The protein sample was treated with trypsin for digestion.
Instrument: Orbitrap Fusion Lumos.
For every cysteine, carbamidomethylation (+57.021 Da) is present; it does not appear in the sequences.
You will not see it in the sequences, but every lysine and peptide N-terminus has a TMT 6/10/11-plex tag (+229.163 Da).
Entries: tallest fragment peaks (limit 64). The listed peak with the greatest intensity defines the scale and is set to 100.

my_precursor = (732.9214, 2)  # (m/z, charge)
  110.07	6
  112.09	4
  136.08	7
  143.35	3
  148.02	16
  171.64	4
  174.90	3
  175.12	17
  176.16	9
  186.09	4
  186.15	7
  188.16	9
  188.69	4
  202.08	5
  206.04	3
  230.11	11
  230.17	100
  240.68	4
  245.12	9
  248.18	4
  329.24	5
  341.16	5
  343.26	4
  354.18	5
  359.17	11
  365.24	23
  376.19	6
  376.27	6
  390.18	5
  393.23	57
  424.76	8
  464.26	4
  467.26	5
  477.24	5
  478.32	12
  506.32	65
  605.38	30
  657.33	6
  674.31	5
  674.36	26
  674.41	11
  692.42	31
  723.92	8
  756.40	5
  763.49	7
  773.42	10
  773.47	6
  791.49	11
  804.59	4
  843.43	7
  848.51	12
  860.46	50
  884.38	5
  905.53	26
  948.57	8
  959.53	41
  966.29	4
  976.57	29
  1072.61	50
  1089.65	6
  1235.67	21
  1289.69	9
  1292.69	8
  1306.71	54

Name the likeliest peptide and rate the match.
{"YLVSVGGALNSR": 0.99}

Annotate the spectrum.
m/z 112.09: R-NH3 immonium
m/z 136.08: Y immonium
m/z 175.12: y1
m/z 186.09: internal GGA
m/z 202.08: internal NS
m/z 230.17: tag ion
m/z 245.12: y2-NH3
m/z 359.17: y3-NH3
m/z 365.24: a1
m/z 376.19: y3
m/z 393.23: b1
m/z 478.32: a2
m/z 506.32: b2
m/z 605.38: b3
m/z 657.33: y7-NH3
m/z 674.36: y7
m/z 674.41: b4-H2O
m/z 692.42: b4
m/z 723.92: precursor-H2O++
m/z 756.40: y8-NH3
m/z 763.49: a5
m/z 773.42: y8
m/z 773.47: b5-H2O
m/z 791.49: b5
m/z 843.43: y9-NH3
m/z 848.51: b6
m/z 860.46: y9
m/z 905.53: b7
m/z 948.57: a8
m/z 959.53: y10
m/z 976.57: b8
m/z 1072.61: y11
m/z 1089.65: b9